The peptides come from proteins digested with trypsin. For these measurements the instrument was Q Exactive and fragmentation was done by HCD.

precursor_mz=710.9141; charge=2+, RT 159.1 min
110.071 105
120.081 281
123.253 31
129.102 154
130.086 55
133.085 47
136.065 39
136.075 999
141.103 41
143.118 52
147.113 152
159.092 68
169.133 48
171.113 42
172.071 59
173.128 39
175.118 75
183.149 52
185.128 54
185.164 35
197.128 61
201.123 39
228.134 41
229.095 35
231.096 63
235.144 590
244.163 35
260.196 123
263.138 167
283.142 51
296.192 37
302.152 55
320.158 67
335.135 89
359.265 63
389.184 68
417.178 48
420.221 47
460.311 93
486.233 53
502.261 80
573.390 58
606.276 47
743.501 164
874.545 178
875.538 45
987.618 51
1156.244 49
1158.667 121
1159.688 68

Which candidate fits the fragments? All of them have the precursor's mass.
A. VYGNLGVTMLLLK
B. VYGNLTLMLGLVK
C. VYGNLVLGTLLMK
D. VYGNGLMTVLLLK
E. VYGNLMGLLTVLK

The answer is E. Matched b and y ion counts: 6 for A, 6 for B, 5 for C, 5 for D and 10 for E.

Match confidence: 0.99
Assignments: 129.10 y1-H2O, 130.09 y1-NH3, 136.08 imm. Y, 143.12 int GL-CO, 147.11 y1, 171.11 int GL, 172.07 int GN, 173.13 int TV-CO, 201.12 int TV, 228.13 int NL, 235.14 a2, 260.20 y2, 263.14 b2, 302.15 b3-H2O, 320.16 b3, 335.14 int YGN, 359.27 y3, 417.18 b4-NH3, 460.31 y4, 573.39 y5, 743.50 y7, 874.55 y8, 987.62 y9